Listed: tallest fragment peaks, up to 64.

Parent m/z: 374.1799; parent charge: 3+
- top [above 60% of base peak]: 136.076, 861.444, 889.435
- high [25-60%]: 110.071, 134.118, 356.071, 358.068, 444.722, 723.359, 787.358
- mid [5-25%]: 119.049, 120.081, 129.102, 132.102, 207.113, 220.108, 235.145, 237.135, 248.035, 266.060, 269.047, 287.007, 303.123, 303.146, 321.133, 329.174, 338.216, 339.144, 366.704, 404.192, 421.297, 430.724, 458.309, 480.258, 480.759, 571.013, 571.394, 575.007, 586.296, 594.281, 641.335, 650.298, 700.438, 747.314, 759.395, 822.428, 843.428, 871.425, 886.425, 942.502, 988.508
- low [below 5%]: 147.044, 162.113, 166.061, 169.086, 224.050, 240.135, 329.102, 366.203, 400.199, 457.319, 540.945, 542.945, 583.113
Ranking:
- AYVHM[Oxidation]VTHF: firm
PTMs: oxidation on M5; Bonds covered: 5 of 8; Source protein: Bax inhibitor 1 (TMBIM6, P55061); Species: Homo sapiens; Order taken from the database: A1-Y2, M5-V6, H8-F9
Fragment annotation: 303.146 y2 | 404.192 y3 | 650.298 y5 | 787.358 y6 | 886.425 y7 | 586.296 y5-CH4SO | 723.359 y6-CH4SO | 822.428 y7-CH4SO | 207.113 a2 | 400.199 int YVH | 110.071 Imm-H | 120.081 Imm-F | 136.076 Imm-Y

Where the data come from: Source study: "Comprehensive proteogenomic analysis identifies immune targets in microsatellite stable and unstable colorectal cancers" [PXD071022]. Taxon: Homo sapiens. Sample conditions: material: primary tumor tissue (large intestine); clinical group: colorectal adenocarcinoma; extract: HLA class I peptides (W6/32 immunoprecipitation). The peptides were measured without protease digestion. What were the spectra measured on? Orbitrap Ascend.